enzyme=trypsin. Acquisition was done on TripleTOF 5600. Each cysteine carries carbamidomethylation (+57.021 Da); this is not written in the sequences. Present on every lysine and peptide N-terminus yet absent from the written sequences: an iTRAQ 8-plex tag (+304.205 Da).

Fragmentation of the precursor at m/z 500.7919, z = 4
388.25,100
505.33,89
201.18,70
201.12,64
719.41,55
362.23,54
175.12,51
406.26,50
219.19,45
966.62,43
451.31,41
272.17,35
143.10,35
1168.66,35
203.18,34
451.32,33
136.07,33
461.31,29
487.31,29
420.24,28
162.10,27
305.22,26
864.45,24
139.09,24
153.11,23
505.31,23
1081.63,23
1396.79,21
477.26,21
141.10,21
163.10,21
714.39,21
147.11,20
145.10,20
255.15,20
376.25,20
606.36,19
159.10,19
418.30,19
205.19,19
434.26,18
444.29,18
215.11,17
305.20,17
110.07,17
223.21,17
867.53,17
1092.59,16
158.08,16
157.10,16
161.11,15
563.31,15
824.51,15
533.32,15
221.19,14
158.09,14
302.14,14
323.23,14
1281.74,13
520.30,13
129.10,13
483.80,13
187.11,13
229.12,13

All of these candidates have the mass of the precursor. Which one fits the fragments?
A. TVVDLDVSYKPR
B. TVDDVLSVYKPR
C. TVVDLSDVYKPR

Candidate C, TVVDLSDVYKPR. b and y ions matched to peaks: 9 for A, 7 for B and 12 for C.

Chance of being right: 0.99
Peaks accounted for: imm. Y = 136.07, y1-NH3+ = 158.09, y1+ = 175.12, y2-NH3+ = 255.15, y2+ = 272.17, SDV internal = 302.14, b1+ = 406.26, y5++ = 483.80, b2-H2O+ = 487.31, b2+ = 505.33, b4+ = 719.41, y4+ = 867.53, y5+ = 966.62, y6+ = 1081.63, y7+ = 1168.66, y8+ = 1281.74, y9+ = 1396.79